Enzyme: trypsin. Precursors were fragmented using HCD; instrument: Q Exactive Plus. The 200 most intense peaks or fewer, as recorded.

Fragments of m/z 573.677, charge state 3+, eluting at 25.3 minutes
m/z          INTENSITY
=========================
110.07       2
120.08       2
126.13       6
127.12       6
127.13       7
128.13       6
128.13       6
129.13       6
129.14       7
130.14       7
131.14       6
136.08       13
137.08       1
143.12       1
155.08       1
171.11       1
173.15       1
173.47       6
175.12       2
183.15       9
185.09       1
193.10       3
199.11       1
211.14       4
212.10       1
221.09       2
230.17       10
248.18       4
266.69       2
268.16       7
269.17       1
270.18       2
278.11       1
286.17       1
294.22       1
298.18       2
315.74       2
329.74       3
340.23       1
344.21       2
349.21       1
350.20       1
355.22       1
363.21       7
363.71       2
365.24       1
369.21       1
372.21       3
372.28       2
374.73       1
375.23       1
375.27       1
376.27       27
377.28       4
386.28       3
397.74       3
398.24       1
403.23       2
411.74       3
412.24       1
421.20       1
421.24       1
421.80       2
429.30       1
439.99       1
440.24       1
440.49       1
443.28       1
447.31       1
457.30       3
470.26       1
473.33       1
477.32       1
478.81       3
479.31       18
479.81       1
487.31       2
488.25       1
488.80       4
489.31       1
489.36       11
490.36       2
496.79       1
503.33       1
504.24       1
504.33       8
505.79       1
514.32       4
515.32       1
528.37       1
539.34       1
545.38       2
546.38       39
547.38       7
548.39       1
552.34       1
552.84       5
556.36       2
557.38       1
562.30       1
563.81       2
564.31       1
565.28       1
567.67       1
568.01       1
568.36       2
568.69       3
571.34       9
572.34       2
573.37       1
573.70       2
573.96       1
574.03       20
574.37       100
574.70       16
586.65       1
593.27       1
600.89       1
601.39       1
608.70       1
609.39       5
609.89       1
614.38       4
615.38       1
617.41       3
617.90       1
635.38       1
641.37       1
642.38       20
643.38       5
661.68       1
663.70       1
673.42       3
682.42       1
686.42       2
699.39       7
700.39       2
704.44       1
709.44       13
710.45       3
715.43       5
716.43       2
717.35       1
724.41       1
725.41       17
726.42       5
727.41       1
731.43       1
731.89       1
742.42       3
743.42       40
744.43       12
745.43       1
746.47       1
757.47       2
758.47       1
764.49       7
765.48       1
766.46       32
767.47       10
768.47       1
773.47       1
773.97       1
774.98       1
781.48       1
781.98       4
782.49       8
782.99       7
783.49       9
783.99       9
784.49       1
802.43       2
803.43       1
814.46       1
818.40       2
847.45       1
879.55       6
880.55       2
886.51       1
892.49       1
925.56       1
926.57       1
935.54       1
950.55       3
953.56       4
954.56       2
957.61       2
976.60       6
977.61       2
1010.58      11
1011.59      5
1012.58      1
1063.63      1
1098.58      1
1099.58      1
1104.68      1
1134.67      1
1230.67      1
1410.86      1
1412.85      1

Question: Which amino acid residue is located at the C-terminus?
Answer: Lysine, K.

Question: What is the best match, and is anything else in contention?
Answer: (tmt)-NLGGATPLGYGLK(tmt), probability 99%

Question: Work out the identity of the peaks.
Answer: 126.13 (reporter ion), 127.12 (reporter ion), 127.13 (reporter ion), 128.13 (reporter ion), 128.13 (reporter ion), 129.13 (reporter ion), 129.14 (reporter ion), 130.14 (reporter ion), 131.14 (reporter ion), 136.08 (immonium Y), 137.08 (immonium Y iso1), 143.12 (internal LG-CO), 171.11 (internal LG), 183.15 (internal PL-CO), 193.10 (internal GY-CO), 199.11 (internal TP), 211.14 (internal PL), 221.09 (internal GY), 230.17 (cleaved tag), 268.16 (internal PLG), 269.17 (internal PLG iso1), 278.11 (internal GYG), 344.21 (b1), 355.22 (y4++), 369.21 (internal TPLG), 376.27 (y1), 377.28 (y1 iso1), 429.30 (a2), 457.30 (b2), 488.25 (internal PLGYG), 488.80 (y7++), 489.31 (y7++ iso1), 489.36 (y2), 490.36 (y2 iso1), 514.32 (b3), 515.32 (b3 iso1), 528.37 (y3-H2O), 546.38 (y3), 547.38 (y3 iso1), 548.39 (y3 iso2), 567.67 (precursor-H2O+++), 568.01 (precursor-NH3+++), 571.34 (b4), 572.34 (b4 iso1), 614.38 (a5), 615.38 (a5 iso1), 642.38 (b5), 643.38 (b5 iso1), 709.44 (y4), 710.45 (y4 iso1), 715.43 (a6), 716.43 (a6 iso1), 725.41 (b6-H2O), 726.42 (b6-H2O iso1), 727.41 (b6-H2O iso2), 743.42 (b6), 744.43 (b6 iso1), 745.43 (b6 iso2), 766.46 (y5), 767.47 (y5 iso1), 768.47 (y5 iso2), 879.55 (y6), 880.55 (y6 iso1), 925.56 (a8), 926.57 (a8 iso1), 935.54 (b8-H2O), 953.56 (b8), 954.56 (b8 iso1), 976.60 (y7), 977.61 (y7 iso1), 1010.58 (b9), 1011.59 (b9 iso1), 1012.58 (b9 iso2), 1230.67 (b11)

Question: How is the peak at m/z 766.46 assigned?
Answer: m/z 766.46 is identified as y5, representing the last 5 residues (GYGLK), charge 1+.

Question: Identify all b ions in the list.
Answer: b1, b2, b3, b4, b5, b6, b8, b9 and b11.

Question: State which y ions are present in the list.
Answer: y1, y2, y3, y4, y5, y6 and y7.

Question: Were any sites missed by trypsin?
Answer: Missed cleavages: none.